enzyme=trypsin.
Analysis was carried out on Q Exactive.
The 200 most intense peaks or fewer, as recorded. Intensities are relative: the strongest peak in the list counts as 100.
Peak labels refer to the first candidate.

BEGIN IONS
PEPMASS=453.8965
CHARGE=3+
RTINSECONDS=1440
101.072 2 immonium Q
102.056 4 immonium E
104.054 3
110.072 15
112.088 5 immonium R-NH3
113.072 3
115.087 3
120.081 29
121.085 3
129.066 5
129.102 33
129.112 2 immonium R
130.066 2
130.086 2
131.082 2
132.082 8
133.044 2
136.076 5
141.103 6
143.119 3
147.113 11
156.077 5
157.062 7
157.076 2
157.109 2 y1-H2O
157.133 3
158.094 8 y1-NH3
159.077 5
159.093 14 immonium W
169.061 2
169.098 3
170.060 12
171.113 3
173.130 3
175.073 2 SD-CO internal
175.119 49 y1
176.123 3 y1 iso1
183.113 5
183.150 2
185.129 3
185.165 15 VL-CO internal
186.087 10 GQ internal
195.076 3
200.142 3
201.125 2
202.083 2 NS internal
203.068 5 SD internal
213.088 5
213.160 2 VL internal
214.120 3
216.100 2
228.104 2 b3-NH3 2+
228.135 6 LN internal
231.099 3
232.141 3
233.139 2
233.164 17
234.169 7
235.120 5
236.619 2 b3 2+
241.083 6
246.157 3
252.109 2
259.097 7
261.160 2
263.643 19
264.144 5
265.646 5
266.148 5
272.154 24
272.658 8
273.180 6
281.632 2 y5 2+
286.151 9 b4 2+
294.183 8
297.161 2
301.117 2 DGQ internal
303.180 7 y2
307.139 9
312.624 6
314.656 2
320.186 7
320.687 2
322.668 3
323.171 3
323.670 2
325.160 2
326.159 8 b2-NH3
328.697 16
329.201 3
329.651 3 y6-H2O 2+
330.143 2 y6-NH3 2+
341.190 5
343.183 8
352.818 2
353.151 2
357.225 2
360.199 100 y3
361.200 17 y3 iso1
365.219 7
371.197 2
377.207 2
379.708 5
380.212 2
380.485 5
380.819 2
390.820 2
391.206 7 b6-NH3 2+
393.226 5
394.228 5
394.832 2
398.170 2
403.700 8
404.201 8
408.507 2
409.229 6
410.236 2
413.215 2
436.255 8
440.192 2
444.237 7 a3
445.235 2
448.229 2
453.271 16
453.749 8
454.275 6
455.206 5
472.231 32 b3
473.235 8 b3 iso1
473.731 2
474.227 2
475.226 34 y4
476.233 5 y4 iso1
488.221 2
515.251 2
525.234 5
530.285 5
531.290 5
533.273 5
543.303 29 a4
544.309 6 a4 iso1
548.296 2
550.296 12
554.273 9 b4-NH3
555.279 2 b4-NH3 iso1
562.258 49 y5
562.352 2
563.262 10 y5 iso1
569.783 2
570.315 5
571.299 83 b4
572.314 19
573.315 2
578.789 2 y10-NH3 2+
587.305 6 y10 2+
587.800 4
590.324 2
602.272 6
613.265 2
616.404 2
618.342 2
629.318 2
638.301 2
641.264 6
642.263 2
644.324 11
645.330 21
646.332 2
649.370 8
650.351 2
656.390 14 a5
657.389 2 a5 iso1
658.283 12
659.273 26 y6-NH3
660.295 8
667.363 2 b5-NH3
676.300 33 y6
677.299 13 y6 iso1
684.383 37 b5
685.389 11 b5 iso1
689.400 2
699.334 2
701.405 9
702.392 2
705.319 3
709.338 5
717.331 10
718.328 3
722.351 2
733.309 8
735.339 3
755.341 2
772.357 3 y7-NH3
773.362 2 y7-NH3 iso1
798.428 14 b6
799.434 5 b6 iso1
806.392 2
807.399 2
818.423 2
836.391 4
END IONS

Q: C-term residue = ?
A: Arginine (R)

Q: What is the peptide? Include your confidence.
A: WREVLNSDGQR - confident
Probable second peptide in the scan: EEVNAAFK (2+), giving 147.11 y1, 294.18 y2, 365.22 y3, 436.26 y4, 550.30 y5, 649.37 y6